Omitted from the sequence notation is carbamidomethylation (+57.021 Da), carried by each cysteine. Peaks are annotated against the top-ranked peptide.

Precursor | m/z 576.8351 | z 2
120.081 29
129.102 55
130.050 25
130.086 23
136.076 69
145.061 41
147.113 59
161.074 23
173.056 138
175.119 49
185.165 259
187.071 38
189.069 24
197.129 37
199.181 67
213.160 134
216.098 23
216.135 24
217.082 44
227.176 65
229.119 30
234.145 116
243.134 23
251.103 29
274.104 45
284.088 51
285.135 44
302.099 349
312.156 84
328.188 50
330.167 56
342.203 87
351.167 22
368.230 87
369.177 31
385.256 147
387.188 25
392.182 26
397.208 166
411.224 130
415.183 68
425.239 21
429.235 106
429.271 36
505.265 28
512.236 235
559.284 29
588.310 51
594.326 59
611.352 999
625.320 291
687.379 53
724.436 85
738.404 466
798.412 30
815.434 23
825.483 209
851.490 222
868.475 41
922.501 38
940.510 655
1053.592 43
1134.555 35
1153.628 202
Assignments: 175.119 y1, 185.165 a2, 213.160 b2, 217.082 internal DT, 229.119 internal ID, 312.156 internal IDT-H2O, 328.188 b3, 330.167 internal IDT, 368.230 y3-NH3, 385.256 y3, 411.224 b4-H2O, 429.235 b4, 594.326 y5-NH3, 611.352 y5, 724.436 y6, 825.483 y7, 922.501 y8-H2O, 940.510 y8, 1053.592 y9
Call: VIDTIPEPLR (0.99)
Calculated mass: 1151.6550 Da
Precursor mass error: +0.5 ppm
Share of listed intensity explained: 48%
Cleavages seen: 7 of 9
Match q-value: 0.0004
Termini: one end was not made by the enzyme
Stretches of unproven order: P6-E7, P8-L9

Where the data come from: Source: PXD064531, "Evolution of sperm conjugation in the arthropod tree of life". The sample: organism: Cuerna striata; material: spermatostyles (pooled from several males); extract: SDS-PAGE gel slice, in-gel tryptic digest; fraction: gel slice 2. Digest: trypsin. The spectra were recorded on Orbitrap Fusion Lumos.